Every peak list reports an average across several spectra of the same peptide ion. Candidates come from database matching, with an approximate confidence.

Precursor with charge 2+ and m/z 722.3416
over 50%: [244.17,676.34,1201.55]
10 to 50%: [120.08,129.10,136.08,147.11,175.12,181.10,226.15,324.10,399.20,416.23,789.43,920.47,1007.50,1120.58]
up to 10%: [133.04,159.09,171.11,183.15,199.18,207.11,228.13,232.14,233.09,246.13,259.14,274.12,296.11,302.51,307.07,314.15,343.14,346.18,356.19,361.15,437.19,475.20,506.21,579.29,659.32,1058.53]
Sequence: YC[+57.0215]LSMLPYPSGR
Match probability: 99%
Runners-up: -
Mods: carbamidomethylation on C2 | Elemental formula: C64H98N16O18S2 | Intensity explained: 48% | Bond coverage: 9 of 11 | Source protein: Leucine--tRNA ligase (leuS, P07813) | Taxon: Escherichia coli
What each peak is:
y6: 676.34
immonium Y: 136.08
y9: 1007.50
y10: 1120.58
b2: 324.10
y7: 789.43
y8: 920.47
y4: 416.23
y4-NH3: 399.20
y1: 175.12
y6-NH3: 659.32
a2: 296.11
int C[+57.0215]L: 274.12
int C[+57.0215]LS-H2O: 343.14
int C[+57.0215]LS: 361.15
b3: 437.19
int C[+57.0215]L-CO: 246.13
b4-H2O: 506.21
y5: 579.29
immonium C(cam): 133.04
y2: 232.14

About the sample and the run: The sample originates from Escherichia coli. Frag. method: HCD.